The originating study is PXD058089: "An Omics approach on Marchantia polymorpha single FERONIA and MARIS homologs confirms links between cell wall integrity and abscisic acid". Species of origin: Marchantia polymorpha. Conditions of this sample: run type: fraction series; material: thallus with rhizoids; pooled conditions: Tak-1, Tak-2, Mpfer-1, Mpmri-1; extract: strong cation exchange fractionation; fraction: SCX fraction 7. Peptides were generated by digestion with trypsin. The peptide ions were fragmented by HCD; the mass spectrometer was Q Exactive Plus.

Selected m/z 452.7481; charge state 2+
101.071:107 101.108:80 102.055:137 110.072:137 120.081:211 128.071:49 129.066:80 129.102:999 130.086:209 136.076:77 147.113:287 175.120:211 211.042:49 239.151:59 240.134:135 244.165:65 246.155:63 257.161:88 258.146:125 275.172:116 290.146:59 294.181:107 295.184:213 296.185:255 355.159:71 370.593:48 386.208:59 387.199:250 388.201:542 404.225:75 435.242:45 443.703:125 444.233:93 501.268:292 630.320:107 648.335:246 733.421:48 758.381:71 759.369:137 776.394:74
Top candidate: KQFPEQK 0.99
Calculated monoisotopic mass: 903.4814 Da | Error: +0.3 ppm | Share of listed intensity explained: 65% | Bond coverage: 5 of 6 | Taxon: Marchantia polymorpha | Neutral mass: 903.482 Da
Assignments: [(147.113, "y1"), (275.172, "y2"), (501.268, "y4"), (648.335, "y5"), (776.394, "y6"), (257.161, "b2"), (404.225, "b3"), (630.320, "b5"), (758.381, "b6"), (129.102, "y1-H2O"), (130.086, "y1-NH3"), (258.146, "y2-NH3"), (386.208, "y3-H2O"), (759.369, "y6-NH3"), (239.151, "b2-H2O"), (240.134, "b2-NH3"), (387.199, "b3-NH3"), (101.108, "a1"), (444.233, "parent-NH3++"), (355.159, "internal PEQ"), (101.071, "imm(Q)"), (102.055, "imm(E)"), (120.081, "imm(F)")]